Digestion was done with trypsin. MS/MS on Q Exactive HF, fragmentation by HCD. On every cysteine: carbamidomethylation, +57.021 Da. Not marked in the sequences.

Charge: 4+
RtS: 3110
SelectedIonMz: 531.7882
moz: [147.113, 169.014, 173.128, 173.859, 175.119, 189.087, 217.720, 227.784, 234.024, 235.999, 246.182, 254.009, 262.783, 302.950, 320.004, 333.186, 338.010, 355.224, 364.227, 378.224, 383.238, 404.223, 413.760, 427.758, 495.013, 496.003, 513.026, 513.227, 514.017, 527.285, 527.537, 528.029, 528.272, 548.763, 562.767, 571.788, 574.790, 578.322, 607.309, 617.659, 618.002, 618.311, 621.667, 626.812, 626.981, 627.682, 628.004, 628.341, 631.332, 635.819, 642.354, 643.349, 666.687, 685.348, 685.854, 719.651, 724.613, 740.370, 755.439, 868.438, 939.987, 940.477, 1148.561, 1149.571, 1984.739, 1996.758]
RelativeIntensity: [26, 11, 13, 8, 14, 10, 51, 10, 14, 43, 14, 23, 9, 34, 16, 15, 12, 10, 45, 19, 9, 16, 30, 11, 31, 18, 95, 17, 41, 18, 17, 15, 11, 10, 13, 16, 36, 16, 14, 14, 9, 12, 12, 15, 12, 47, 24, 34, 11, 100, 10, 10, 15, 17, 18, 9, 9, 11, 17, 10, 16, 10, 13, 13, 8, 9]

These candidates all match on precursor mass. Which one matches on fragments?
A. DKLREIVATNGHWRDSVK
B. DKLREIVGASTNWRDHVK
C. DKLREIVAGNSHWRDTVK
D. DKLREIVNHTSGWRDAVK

B
Tally of matched b and y ions: 11 for A, 15 for B, 12 for C and 11 for D.

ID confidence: 0.99
Fragment annotation: 147.113 [y1] | 246.182 [y2] | 383.238 [y3] | 528.272 [y8^2+] | 571.788 [y9^2+] | 607.309 [y10^2+] | 635.819 [y11^2+] | 685.348 [y12^2+] | 627.682 [y16^3+] | 642.354 [b5] | 755.439 [b6] | 378.224 [b6^2+] | 427.758 [b7^2+] | 939.987 [b16^2+] | 626.981 [b16^3+] | 626.812 [y11-18^2+] | 527.285 [parent-18^4+] | 527.537 [parent-17^4+] | 685.854 [y12^2+ isotope]